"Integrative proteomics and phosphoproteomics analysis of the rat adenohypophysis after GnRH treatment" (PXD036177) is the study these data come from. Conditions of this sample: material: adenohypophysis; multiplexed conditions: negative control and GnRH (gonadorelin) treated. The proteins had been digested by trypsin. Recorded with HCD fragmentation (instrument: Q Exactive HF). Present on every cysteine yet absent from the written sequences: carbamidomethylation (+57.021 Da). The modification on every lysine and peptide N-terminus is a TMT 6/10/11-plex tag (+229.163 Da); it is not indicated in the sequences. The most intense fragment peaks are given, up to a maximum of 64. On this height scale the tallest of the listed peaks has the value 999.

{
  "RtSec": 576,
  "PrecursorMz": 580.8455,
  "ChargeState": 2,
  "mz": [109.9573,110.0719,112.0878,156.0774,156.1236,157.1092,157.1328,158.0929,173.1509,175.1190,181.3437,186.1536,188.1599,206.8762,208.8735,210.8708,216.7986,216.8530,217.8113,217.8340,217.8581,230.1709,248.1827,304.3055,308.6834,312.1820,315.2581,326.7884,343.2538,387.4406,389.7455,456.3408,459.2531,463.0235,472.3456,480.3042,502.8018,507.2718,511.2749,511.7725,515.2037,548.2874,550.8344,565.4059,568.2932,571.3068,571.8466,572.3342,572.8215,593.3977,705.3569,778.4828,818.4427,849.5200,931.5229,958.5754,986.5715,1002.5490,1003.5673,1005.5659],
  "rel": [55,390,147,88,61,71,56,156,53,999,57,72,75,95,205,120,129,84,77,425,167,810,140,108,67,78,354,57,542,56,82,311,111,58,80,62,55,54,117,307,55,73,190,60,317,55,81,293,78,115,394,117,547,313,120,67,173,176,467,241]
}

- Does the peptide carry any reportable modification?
  None to report.

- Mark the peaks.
  175.1190,y1 +R
312.1820,y2 +H
511.2749,y5 +GAA
568.2932,y6 +G
705.3569,y7 +H
818.4427,y8 +L
343.2538,b1 +I
456.3408,b2 +L
593.3977,b3 +H
778.4828,b6 +GGA
389.7455,b6^2
849.5200,b7 +A
986.5715,b8 +H
157.1092,y1-H2O
158.0929,y1-NH3
315.2581,a1
565.4059,a3
571.8466,precursor-H2O^2
572.3342,precursor-NH3^2
110.0719,immonium H
112.0878,immonium R-NH3
230.1709,intact tag

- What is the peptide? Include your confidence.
    ILHGGAAHR (0.99)

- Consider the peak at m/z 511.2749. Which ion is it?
  What appears at m/z 511.2749 is y5, namely the last 5 residues (GAAHR), charge 1+.

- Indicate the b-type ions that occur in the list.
  b1, b2, b3, b6, b7 and b8.

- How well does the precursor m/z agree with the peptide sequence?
  The theoretical m/z is 580.8461, which gives an error of -1.1 ppm.